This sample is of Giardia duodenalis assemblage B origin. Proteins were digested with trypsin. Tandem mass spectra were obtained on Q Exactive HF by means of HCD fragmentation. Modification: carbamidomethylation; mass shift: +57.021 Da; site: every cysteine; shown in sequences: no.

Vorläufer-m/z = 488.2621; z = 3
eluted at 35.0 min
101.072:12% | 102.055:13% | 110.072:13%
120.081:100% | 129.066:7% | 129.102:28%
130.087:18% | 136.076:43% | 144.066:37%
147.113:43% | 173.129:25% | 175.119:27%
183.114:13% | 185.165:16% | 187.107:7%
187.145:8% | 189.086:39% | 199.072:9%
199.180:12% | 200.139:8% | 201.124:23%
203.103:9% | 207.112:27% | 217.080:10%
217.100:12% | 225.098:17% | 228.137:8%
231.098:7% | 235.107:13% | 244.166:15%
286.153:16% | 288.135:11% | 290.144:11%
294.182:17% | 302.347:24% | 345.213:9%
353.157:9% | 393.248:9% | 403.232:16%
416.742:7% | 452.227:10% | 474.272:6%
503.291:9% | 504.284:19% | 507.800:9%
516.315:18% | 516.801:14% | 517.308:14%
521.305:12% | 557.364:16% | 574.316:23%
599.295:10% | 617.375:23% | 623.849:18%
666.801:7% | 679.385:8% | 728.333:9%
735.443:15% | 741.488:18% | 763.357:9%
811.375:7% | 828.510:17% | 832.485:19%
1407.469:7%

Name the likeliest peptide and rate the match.
VSHQFETIQVFK
Reliability: secure, 99%
Other candidates: none

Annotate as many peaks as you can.
101.072 (imm(Q)), 102.055 (imm(E)), 110.072 (imm(H)), 120.081 (imm(F)), 129.102 (y1-H2O), 130.087 (y1-NH3), 147.113 (y1), 187.107 (b2), 294.182 (y2), 353.157 (int(SHQ)), 393.248 (y3), 452.227 (b4), 504.284 (y4-NH3), 521.305 (y4), 599.295 (b5), 617.375 (y5-NH3), 728.333 (b6), 735.443 (y6), 811.375 (b7-H2O)